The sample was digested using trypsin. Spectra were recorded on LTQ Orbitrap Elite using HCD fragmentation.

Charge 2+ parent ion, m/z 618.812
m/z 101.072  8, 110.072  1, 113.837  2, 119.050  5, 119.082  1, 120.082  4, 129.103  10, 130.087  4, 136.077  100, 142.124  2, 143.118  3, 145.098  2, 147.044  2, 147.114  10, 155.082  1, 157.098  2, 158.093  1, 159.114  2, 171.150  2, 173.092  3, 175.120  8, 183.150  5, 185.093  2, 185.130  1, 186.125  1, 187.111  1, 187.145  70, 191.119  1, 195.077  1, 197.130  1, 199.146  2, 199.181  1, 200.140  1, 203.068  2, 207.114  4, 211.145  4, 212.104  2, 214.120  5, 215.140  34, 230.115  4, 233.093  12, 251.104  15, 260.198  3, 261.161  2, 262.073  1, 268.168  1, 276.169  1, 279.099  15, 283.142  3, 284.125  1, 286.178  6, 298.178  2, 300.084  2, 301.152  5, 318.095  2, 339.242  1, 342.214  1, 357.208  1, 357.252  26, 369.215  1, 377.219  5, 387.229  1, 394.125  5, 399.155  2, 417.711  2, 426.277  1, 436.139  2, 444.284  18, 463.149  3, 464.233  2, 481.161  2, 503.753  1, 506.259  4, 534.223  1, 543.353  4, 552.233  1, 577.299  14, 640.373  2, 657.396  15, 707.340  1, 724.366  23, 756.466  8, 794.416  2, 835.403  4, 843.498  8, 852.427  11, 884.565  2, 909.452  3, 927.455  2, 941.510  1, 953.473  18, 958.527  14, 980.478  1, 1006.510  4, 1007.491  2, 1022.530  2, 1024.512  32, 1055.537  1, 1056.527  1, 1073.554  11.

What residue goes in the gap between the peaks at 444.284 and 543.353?
The interval measures 99.069 and matches valine (V), residue mass 99.068.

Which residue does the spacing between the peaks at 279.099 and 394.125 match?
gap=115.026; residue=aspartate (D); residue mass=115.027

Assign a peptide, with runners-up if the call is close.
YDDSVNVSPLK [0.99]

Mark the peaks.
Y immonium (136.077); y3 (357.252); y4 (444.284); y6 (657.396); b2 (279.099); a2 (251.104); y9 (958.527); y10 (1073.554); y1-H2O (129.103); y1 (147.114); y7 (756.466); y8 (843.498); b3 (394.125); int(PL-CO) (183.150); int(SVN) (301.152); int(VN) (214.120); y1-NH3 (130.087); int(PL) (211.145); y5 (543.353); int(SVN-H2O) (283.142); b4-H2O (463.149); y2 (260.198); int(SPL) (298.178); int(DDS-H2O) (300.084); int(SP) (185.093); int(DS) (203.068); int(DDS) (318.095); b4 (481.161); y6-NH3 (640.373); int(SP-CO) (157.098); int(SV-CO) (159.114); y10-NH3 (1056.527); int(VN-CO) (186.125); y3-H2O (339.242); y4-H2O (426.277); y10-H2O (1055.537); int(SV) (187.111)

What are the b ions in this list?
b2, b3 and b4.

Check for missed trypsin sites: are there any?
Count: 0.

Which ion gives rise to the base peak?
m/z 136.077 is identified as Y immonium, representing the immonium ion of tyrosine.